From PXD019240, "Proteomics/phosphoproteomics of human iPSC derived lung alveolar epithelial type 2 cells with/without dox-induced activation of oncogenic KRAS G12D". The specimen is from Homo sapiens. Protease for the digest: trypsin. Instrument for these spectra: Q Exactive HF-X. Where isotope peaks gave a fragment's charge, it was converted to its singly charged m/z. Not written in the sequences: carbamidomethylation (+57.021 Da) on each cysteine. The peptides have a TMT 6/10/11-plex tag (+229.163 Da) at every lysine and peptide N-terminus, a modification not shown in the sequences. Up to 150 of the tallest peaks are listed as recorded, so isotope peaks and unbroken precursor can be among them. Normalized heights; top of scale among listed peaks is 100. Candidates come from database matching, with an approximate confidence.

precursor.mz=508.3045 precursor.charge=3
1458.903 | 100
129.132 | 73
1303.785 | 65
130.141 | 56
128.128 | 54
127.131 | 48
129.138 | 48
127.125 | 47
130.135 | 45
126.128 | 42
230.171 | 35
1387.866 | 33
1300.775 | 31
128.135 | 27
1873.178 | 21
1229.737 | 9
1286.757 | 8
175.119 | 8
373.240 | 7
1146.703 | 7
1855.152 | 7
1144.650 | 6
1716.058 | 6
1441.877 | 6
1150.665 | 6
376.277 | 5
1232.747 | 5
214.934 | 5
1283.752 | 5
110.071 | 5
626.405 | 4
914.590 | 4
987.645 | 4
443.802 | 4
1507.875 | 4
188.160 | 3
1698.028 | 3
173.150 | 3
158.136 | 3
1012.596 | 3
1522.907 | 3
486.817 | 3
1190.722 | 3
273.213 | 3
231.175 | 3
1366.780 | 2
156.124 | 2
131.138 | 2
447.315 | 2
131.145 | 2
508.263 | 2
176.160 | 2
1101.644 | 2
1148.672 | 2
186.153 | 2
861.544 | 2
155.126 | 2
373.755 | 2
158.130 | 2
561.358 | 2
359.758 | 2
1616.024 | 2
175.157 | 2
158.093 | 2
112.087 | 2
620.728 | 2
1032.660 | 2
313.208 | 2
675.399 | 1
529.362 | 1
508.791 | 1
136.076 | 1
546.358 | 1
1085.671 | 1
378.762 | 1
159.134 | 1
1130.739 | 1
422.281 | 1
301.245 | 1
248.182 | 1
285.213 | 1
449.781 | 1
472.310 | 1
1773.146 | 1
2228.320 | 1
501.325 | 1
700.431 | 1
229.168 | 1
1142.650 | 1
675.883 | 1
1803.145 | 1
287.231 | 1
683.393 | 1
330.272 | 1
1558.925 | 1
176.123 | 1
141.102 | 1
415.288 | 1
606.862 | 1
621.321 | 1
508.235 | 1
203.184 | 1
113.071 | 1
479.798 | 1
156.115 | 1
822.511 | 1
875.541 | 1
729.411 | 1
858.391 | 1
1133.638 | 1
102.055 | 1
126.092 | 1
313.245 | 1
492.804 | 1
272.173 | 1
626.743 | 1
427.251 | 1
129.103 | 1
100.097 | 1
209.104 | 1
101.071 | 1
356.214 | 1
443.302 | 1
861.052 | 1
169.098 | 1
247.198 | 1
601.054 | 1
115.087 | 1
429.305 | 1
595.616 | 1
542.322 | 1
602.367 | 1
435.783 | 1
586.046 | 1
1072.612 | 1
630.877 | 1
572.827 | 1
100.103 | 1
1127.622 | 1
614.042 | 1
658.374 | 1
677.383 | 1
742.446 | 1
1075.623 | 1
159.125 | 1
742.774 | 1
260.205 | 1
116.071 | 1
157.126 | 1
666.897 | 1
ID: M[Oxidation]NKNNAK, highly likely
Mods: oxidation on M1 | Mass error: +0.7 ppm | Intensity explained: 52% | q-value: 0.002 | Observed mass: 1521.892 Da | Residues whose order the peaks leave open: none
Labelled peaks:
126.13,reporter
127.13,reporter
127.13,reporter
128.13,reporter
128.14,reporter
129.13,reporter
129.14,reporter
130.14,reporter
130.14,reporter
131.14,reporter
131.15,reporter
230.17,whole tag
231.18,whole tag 13C
376.28,y1
427.25,b2-CH4SO
429.31,y2-H2O
447.32,y2
561.36,y3
658.37,y4-NH3
675.40,y4
1012.60,b5-CH4SO
1032.66,y5
1146.70,y6
1522.91,precursor